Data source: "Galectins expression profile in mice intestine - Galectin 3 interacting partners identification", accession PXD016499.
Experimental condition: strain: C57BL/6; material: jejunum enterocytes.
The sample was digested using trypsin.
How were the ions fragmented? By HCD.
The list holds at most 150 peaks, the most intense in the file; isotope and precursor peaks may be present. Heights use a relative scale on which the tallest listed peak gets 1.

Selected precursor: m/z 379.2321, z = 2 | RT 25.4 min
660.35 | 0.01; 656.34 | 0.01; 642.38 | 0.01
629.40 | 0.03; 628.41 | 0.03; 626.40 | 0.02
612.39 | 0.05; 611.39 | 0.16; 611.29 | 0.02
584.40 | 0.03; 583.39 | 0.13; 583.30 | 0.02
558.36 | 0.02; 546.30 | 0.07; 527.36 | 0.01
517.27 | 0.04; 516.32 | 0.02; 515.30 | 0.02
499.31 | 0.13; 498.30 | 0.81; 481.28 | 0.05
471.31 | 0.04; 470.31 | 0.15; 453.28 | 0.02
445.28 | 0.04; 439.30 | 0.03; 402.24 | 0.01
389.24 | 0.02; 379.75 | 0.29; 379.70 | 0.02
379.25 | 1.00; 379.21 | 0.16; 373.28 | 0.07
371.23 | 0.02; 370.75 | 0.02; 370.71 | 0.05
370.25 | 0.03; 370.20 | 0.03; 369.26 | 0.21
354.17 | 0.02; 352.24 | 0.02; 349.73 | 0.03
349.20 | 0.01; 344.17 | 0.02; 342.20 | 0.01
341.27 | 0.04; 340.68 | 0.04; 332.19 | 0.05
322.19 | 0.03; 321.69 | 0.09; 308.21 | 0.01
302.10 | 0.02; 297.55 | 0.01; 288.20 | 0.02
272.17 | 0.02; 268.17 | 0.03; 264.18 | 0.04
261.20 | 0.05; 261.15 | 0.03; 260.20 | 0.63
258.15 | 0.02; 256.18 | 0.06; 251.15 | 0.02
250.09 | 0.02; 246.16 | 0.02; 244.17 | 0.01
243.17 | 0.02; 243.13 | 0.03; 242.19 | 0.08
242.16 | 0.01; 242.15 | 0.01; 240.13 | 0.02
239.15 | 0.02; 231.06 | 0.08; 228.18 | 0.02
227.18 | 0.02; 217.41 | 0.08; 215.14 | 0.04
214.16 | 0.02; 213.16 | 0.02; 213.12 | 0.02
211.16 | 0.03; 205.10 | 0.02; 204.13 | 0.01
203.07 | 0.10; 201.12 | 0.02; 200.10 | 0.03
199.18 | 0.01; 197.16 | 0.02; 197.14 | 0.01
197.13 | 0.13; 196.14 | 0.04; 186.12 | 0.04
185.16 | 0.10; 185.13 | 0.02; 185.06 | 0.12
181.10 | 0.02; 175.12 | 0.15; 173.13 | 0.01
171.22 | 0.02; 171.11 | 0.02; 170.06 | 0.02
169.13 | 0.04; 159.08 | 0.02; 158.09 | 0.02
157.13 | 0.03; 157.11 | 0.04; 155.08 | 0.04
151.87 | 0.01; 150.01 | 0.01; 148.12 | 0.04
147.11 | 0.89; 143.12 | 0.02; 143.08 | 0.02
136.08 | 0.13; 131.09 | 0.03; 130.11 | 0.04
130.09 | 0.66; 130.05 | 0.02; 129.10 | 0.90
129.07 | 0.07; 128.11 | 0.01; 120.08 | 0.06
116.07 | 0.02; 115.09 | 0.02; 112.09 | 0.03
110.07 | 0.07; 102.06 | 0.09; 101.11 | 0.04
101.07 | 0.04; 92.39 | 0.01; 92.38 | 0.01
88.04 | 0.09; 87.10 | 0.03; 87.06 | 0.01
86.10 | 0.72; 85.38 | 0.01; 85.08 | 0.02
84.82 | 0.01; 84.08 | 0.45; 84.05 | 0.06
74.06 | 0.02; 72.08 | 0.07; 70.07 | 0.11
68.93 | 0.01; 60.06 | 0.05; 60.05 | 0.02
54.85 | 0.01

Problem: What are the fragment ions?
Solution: {"147.11": "y1+ +K", "204.13": "y2+ +G", "261.15": "y3+ +G", "332.19": "y4+ +A", "445.28": "y5+ +L", "558.36": "y6+ +L", "629.40": "y7+ +A", "200.10": "b2+ +QA", "129.10": "y1-H2O+", "130.09": "y1-NH3+", "186.12": "y2-H2O+", "101.07": "a1+", "242.15": "internal LAG", "84.05": "imm. Q-NH3", "84.08": "imm. K-NH3", "86.10": "imm. L/I", "101.11": "imm. K", "85.08": "imm. K-NH3 isotope", "87.10": "imm. L/I isotope", "130.11": "y1-H2O+ isotope", "131.09": "y1-NH3+ isotope", "148.12": "y1+ isotope"}

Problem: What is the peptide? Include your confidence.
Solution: QALLAGGK [90%]

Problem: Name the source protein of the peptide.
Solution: G0/G1 switch protein 2 (G0s2, Q61585), residues 78 to 85.

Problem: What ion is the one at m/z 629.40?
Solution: Assignment for m/z 629.40: y7+, i.e. the last 7 residues (ALLAGGK), charge 1+.